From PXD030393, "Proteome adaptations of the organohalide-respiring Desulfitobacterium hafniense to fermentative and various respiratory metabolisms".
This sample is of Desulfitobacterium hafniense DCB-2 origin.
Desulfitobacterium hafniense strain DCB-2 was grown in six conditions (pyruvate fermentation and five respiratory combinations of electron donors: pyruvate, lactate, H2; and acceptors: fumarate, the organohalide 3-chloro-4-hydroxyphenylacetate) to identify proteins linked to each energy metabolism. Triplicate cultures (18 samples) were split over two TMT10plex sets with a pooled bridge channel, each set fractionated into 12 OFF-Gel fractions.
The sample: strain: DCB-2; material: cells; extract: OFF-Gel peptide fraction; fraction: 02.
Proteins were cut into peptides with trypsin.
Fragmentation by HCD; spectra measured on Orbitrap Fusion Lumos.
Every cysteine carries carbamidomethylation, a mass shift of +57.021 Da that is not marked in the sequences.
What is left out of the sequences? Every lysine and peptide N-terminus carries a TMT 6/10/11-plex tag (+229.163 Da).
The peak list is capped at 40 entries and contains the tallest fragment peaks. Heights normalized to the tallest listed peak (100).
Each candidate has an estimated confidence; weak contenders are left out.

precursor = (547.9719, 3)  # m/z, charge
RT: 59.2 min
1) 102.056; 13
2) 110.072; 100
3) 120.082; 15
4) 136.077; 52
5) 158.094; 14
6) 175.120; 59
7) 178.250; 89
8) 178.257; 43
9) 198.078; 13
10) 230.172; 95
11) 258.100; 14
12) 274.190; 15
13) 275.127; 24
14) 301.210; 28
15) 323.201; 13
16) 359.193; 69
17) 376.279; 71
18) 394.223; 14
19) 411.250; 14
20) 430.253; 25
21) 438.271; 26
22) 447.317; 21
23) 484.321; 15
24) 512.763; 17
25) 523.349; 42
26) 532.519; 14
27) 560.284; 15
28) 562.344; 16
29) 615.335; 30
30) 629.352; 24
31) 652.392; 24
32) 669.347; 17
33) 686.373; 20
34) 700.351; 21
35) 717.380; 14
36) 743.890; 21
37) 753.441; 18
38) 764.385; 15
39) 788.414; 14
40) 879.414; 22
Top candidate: RSEDATTEFK
How sure: 0.99
Formula: C65[13C]8H118N16[15N]2O24
Monoisotopic mass: 1640.8775 Da
Neutral mass: 1640.894 Da
Residues the ladder does not order: R1-D4
Annotation: 376.279 = y1, 523.349 = y2, 652.392 = y3, 753.441 = y4, 717.380 = b4, 359.193 = b4++, 788.414 = b5, 560.284 = b8++, 700.351 = b4-NH3, 102.056 = immonium E, 120.082 = immonium F, 230.172 = cleaved tag